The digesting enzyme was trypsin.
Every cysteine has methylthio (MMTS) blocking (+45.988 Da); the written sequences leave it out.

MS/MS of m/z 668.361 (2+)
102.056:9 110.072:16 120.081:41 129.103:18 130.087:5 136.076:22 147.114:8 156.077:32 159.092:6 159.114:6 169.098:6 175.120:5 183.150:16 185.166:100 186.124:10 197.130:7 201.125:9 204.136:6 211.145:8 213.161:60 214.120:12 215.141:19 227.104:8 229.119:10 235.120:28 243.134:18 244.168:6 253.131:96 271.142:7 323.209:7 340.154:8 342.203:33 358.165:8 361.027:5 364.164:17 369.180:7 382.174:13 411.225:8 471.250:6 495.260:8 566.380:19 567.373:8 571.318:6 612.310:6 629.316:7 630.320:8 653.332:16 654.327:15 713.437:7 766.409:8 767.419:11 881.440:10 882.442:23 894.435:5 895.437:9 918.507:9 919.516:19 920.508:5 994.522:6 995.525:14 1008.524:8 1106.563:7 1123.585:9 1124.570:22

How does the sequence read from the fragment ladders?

A precursor at m/z 668.361 with charge 2+ means a neutral mass of 1334.707 Da.

y ladder from the C-terminus, baseline water + proton = 19.018:
y1 156.077: +137.059 = H
y2 253.131: +97.054 = P
y3 382.174: +129.043 = E
y4 495.260: +113.086 = L/I
y6 653.332: +158.072 = a gap, perhaps A + S, or G + T
y7 766.409: +113.077 = L/I
y8 881.440: +115.031 = D
y9 994.522: +113.082 = L/I
Mass difference, last y ion to MH+: 341.19 = unidentified residues

b series, N-terminal end first, starting from the mass of a proton (1.007):
b2 213.161: +212.154 = a gap, perhaps L/I + V
b3 342.203: +129.042 = E

These steps get as far as <212.154>ELDL<158.072>LEPH, leaving the gaps open. Each L may be isoleucine.

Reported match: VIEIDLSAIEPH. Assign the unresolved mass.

212.154 Da is VI, whose residues add up to 212.152.
158.072 Da is SA, whose residues add up to 158.069.
The whole peptide comes to 1334.708 Da, against 1334.707 measured.

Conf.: secure
Peak assignments:
156.08: y1
253.13: y2
382.17: y3
495.26: y4
653.33: y6
766.41: y7
881.44: y8
994.52: y9
213.16: b2
342.20: b3
235.12: y2-18
364.16: y3-18
185.17: a2
201.13: int. LS
215.14: int. IE-28
227.10: int. EP
229.12: int. ID
243.13: int. IE
340.15: int. EID-18
358.17: int. EID
411.23: int. AIEP
471.25: int. IEID
102.06: imm E
110.07: imm H